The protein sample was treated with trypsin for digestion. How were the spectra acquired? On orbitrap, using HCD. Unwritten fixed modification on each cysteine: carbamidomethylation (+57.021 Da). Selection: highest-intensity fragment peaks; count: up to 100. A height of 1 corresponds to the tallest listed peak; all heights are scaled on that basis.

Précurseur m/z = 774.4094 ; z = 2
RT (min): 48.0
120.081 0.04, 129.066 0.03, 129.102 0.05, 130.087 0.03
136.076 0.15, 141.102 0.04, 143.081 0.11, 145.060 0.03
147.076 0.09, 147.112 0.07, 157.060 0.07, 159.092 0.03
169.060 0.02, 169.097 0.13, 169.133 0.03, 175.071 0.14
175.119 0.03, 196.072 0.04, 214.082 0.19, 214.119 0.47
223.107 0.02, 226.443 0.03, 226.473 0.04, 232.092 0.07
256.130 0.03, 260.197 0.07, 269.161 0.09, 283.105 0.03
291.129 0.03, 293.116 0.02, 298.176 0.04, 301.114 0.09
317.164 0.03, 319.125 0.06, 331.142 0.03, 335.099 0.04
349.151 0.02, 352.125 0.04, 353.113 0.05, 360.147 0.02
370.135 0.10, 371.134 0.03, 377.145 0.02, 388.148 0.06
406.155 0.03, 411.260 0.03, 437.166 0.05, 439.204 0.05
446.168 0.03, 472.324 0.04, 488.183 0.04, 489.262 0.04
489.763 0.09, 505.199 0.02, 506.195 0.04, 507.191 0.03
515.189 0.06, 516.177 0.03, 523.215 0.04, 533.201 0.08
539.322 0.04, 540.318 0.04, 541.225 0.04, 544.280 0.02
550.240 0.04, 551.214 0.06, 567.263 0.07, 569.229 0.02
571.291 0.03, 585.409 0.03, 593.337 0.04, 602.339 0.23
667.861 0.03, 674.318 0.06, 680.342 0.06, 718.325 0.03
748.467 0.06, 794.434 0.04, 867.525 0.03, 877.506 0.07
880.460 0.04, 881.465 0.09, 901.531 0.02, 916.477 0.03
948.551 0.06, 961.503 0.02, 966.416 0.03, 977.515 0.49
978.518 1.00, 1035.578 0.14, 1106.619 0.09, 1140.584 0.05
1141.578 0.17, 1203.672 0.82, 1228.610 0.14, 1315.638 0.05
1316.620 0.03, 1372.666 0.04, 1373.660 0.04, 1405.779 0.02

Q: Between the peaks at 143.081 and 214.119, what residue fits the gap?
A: Gap of 71.038 observed, consistent with residue mass 71.037 for alanine (A).

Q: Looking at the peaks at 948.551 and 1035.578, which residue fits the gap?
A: Gap 87.027: serine (S), residue mass 87.032.

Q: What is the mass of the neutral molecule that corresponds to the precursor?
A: The value is 1546.804 Da, the product of (m/z − 1.00728) and 2.

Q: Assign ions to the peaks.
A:
- 175.119: y1 +R
- 472.324: y4 +AIL
- 585.409: y5 +L
- 748.467: y6 +Y
- 877.506: y7 +E
- 948.551: y8 +A
- 1035.578: y9 +S
- 1106.619: y10 +A
- 1203.672: y11 +P
- 602.339: y11^2
- 667.861: y12^2 +M
- 143.081: b2 +AA
- 214.119: b3 +A
- 593.337: y11-18^2
- 256.130: internal PAS
- 136.076: imm. Y

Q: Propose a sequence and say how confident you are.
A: AAAMPASAEYLAILR
Posterior probability: 0.90

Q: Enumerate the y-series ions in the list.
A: y1, y4, y5, y6, y7, y8, y9, y10, y11 and y12.

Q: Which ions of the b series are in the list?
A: b2 and b3.